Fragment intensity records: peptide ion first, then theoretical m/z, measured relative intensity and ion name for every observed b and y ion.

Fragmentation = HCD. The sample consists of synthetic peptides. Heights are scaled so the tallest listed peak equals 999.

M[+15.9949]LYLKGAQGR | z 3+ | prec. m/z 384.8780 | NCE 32
(175.119, 228)(y1) (180.603, 11)(y3++)
(232.140, 172)(y2) (261.127, 71)(b2)
(308.680, 257)(y6++) (360.199, 291)(y3)
(365.222, 120)(y7++) (397.217, 7)(b7++)
(424.190, 42)(b3) (431.236, 146)(y4)
(446.754, 96)(y8++) (488.258, 999)(y5)
(503.296, 19)(y9++) (616.353, 357)(y6)
(722.391, 15)(b6) (729.437, 108)(y7)
(892.500, 7)(y8)

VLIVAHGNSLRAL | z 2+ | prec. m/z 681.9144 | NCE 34
(132.102, 85)(y1) (213.160, 999)(b2)
(326.244, 519)(b3) (359.240, 34)(y3)
(425.312, 68)(b4) (434.243, 520)(y8++)
(469.762, 206)(y9++) (472.324, 36)(y4)
(496.349, 51)(b5) (519.296, 238)(y10++)
(559.356, 48)(y5) (575.838, 203)(y11++)
(580.849, 24)(b11++) (616.367, 15)(b12++)
(632.380, 104)(y12++) (633.408, 40)(b6)
(673.399, 106)(y6) (730.421, 734)(y7)
(867.480, 666)(y8) (938.517, 731)(y9)
(1037.585, 521)(y10) (1150.669, 213)(y11)

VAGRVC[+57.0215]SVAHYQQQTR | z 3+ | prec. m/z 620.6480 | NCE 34
(171.113, 105)(b2) (175.119, 261)(y1)
(480.736, 384)(y7++) (516.255, 88)(y8++)
(519.269, 268)(b10++) (532.284, 246)(y4)
(600.801, 101)(b11++) (609.305, 68)(y10++)
(660.342, 602)(y5) (664.830, 114)(b12++)
(730.366, 195)(b7) (823.406, 968)(y6)
(829.435, 273)(b8) (880.934, 102)(y15++)
(900.472, 999)(b9) (960.465, 250)(y7)
(1031.502, 154)(y8) (1037.531, 124)(b10)

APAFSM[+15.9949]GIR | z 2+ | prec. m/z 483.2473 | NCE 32
(169.097, 642)(b2) (175.119, 66)(y1)
(240.134, 167)(b3) (288.203, 6)(y2)
(290.150, 7)(y5++) (345.224, 72)(y3)
(363.684, 37)(y6++) (387.203, 30)(b4)
(399.202, 7)(y7++) (447.729, 999)(y8++)
(474.235, 9)(b5) (492.260, 61)(y4)
(579.292, 398)(y5) (726.360, 620)(y6)
(797.397, 799)(y7) (894.450, 89)(y8)

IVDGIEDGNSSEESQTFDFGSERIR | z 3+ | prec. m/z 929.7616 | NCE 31
(175.119, 464)(y1) (213.160, 474)(b2)
(288.203, 115)(y2) (328.187, 266)(b3)
(385.208, 319)(b4) (432.738, 188)(y7++)
(444.304, 113)(y3) (490.251, 101)(y8++)
(721.855, 184)(y12++) (864.469, 999)(y7)
(894.413, 136)(y15++) (937.929, 170)(y16++)
(979.496, 98)(y8) (994.951, 112)(y17++)
(1023.462, 840)(y18++) (1080.975, 355)(y19++)
(1145.496, 529)(y20++) (1230.549, 225)(y22++)
(1288.063, 439)(y23++)

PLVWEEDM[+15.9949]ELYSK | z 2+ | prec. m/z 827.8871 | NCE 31
(147.113, 48)(y1) (211.144, 999)(b2)
(234.145, 134)(y2) (310.213, 310)(b3)
(397.208, 147)(y3) (496.292, 51)(b4)
(510.292, 76)(y4) (625.334, 46)(b5)
(639.335, 33)(y5) (673.284, 20)(y10++)
(754.377, 15)(b6) (786.370, 48)(y6)
(869.404, 22)(b7) (901.397, 54)(y7)
(1016.439, 4)(b8) (1030.440, 92)(y8)
(1145.482, 33)(b9) (1159.482, 110)(y9)
(1258.566, 9)(b10) (1345.562, 182)(y10)
(1444.630, 73)(y11)